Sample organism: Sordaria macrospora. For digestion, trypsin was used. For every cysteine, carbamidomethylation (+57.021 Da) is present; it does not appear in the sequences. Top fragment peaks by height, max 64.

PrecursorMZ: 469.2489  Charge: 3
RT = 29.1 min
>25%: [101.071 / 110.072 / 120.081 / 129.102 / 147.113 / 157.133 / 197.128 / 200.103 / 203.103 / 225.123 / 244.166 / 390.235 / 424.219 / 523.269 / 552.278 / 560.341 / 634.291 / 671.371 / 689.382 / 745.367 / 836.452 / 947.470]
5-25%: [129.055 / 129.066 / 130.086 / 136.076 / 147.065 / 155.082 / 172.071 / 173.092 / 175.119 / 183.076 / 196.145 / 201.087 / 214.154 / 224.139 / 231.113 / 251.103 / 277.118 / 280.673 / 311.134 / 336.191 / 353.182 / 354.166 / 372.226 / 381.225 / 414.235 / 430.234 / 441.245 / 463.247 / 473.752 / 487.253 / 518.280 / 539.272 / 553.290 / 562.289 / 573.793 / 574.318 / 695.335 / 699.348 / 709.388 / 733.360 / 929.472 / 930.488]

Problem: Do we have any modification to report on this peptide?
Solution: No.

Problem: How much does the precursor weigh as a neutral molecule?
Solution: Using (m/z − 1.00728) × 3, the mass is 1404.725 Da.

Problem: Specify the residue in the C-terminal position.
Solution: Lysine [K].

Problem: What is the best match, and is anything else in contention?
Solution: QLEAQFEGIKDK
Confidence: 0.99

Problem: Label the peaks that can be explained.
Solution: y1 at 147.11 | y3 at 390.24 | y5 at 560.34 | y5^2 at 280.67 | y6 at 689.38 | y7 at 836.45 | y9^2 at 518.28 | y1-H2O at 129.10 | y1-NH3 at 130.09 | y3-H2O at 372.23 | y6-H2O at 671.37 | y6-H2O^2 at 336.19 | y8-H2O^2 at 473.75 | y10-H2O^2 at 573.79 | b2-H2O at 224.14 | b2-NH3 at 225.12 | b3-H2O at 353.18 | b3-NH3 at 354.17 | b4-H2O at 424.22 | b5-H2O at 552.28 | b6-H2O at 699.35 | a1 at 101.07 | a2 at 214.15 | prec-H2O^3 at 463.25 | EA-CO internal at 173.09 | EA-H2O internal at 183.08 | AQ internal at 200.10 | EA internal at 201.09 | FE internal at 277.12 | GIKD internal at 414.24 | immonium F at 120.08

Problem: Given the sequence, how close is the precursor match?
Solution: The theoretical value, m/z 469.2489, yields a relative error of 0.0 ppm.

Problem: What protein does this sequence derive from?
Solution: Ribosome assembly protein 1 (SMACR_00094, A0A8S8ZSA5), residues 801 to 812.